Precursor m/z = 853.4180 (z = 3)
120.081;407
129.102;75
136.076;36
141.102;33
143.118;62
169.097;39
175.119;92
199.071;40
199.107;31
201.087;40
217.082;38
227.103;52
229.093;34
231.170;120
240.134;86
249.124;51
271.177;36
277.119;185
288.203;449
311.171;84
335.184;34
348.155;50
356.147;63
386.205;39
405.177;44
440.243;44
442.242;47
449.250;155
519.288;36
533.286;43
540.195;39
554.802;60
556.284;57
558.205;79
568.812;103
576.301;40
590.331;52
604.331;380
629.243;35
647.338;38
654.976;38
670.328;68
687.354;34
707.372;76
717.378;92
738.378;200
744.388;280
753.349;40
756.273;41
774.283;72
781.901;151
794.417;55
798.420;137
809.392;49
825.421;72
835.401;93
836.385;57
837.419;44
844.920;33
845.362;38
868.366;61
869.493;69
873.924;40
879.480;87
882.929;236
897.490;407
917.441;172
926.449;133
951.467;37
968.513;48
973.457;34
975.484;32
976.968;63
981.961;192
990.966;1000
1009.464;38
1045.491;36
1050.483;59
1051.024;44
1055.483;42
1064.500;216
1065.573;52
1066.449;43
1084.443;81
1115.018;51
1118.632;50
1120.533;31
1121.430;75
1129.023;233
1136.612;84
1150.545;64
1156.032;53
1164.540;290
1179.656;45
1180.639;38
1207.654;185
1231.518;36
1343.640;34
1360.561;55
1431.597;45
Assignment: LRGN[+0.9840]NNKVPAAAPEESDSEFEAVI - likely, 80%; else LRGNN[+0.9840]NKVPAAAPEESDSEFEAVI - long shot, 10%
Assigned peaks for the leading candidate:
ion	m/z
b19(2+)	990.966
imm F	120.081
b8	897.490
b12(2+)	604.331
b22(2+)	1164.540
b17(2+)	882.929
b21(2+)	1129.023
b20(2+)	1064.500
b19-18(2+)	981.961
b12	1207.654
int(EF)	277.119
b18-18(2+)	917.441
b8(2+)	449.250
b15(2+)	781.901
b7	798.420
b18(2+)	926.449
y2	231.170
b11(2+)	568.812
b14(2+)	717.378
b8-18	879.480
int(PAA)	240.134
int(PAAA)	311.171
b11	1136.612
int(PEESD)	558.205
b16(2+)	825.421
a8	869.493
b6	670.328
int(PEE)	356.147
y20-17(2+)	1050.483
b5	556.284
b22-17(2+)	1156.032
b10	1065.573
int(PE)	227.103
int(EF-28)	249.124
int(FEA)	348.155
b4	442.242
a12	1179.656
b8-18(2+)	440.243
int(EA)	201.087
int(ES-18)	199.071
b17-18(2+)	873.924
int(PA)	169.097
int(ES)	217.082
int(NN)	229.093
int(PA-28)	141.102
int(PE-28)	199.107

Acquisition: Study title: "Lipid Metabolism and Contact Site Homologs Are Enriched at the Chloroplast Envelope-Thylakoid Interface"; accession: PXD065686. In terms of species, the sample is from Lathyrus oleraceus. The sample: material: chloroplast membrane fraction; extract: sucrose gradient membrane fraction, in-gel tryptic digest. The protease used was trypsin. Note that the instrument was Orbitrap Eclipse.